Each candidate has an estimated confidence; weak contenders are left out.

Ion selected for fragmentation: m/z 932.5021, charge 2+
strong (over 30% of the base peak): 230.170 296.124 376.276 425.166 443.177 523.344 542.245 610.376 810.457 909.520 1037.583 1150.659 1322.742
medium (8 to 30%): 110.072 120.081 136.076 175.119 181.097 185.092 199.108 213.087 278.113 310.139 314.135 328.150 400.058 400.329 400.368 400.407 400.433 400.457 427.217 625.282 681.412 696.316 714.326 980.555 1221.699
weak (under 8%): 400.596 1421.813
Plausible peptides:
1) DPTEVTAIGAVEASFK(tmt) | confident, 99%
Modified residues: a TMT 6/10/11-plex tag on K16; Formula: C80[13C]4H135N18[15N]O28; Monoisotopic mass: 1862.9828 Da; Mass error: +3.6 ppm; Intensity explained: 83%; Cleavages seen: 14 of 15; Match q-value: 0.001; Source protein: Pyruvate kinase PKLR (Pklr, P12928)
Peaks accounted for: [(376.276, "y(1)"), (523.344, "y(2)"), (610.376, "y(3)"), (681.412, "y(4)"), (810.457, "y(5)"), (909.520, "y(6)"), (980.555, "y(7)"), (1037.583, "y(8)"), (1150.659, "y(9)"), (1221.699, "y(10)"), (1322.742, "y(11)"), (1421.813, "y(12)"), (213.087, "b(2)"), (314.135, "b(3)"), (443.177, "b(4)"), (542.245, "b(5)"), (714.326, "b(7)"), (296.124, "b(3)-H2O"), (425.166, "b(4)-H2O"), (625.282, "b(6)-H2O"), (696.316, "b(7)-H2O"), (185.092, "a(2)"), (181.097, "PT-H2O internal"), (199.108, "PT internal"), (310.139, "PTE-H2O internal"), (328.150, "PTE internal"), (427.217, "PTEV internal"), (120.081, "F immonium"), (230.170, "intact tag")]

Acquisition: The sample was prepared from Rattus norvegicus. Proteins were proteolysed with trypsin. Mass spectrometer Q Exactive, fragmentation HCD.